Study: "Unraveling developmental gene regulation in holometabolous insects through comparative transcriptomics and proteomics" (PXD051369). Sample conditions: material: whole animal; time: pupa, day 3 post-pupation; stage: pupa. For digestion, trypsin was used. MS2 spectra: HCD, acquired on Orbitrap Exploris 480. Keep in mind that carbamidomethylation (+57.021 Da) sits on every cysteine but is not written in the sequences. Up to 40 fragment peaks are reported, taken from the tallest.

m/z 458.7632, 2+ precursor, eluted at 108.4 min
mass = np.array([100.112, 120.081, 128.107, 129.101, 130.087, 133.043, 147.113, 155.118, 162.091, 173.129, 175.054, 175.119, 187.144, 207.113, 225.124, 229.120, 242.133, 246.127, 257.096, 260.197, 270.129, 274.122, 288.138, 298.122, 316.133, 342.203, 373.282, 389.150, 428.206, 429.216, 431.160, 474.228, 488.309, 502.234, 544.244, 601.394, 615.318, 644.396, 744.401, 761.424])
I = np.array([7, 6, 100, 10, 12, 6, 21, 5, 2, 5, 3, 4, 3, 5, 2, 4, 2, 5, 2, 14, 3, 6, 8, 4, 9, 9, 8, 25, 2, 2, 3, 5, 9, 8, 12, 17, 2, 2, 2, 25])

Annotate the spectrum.
* 147.113 = y1
* 260.197 = y2
* 373.282 = y3
* 488.309 = y4
* 601.394 = y5
* 761.424 = y6
* 316.133 = b2
* 429.216 = b3
* 544.244 = b4
* 129.101 = y1-H2O
* 130.087 = y1-NH3
* 744.401 = y6-NH3
* 298.122 = b2-H2O
* 128.107 = a1
* 288.138 = a2
* 229.120 = LD internal
* 246.127 = CL-CO internal
* 274.122 = CL internal
* 342.203 = LDI internal
* 389.150 = CLD internal
* 502.234 = CLDI internal
* 133.043 = imm C(cam)

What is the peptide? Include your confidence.
(+42.01)-ICLDILK
Match probability: 85%

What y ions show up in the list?
y1, y2, y3, y4, y5 and y6.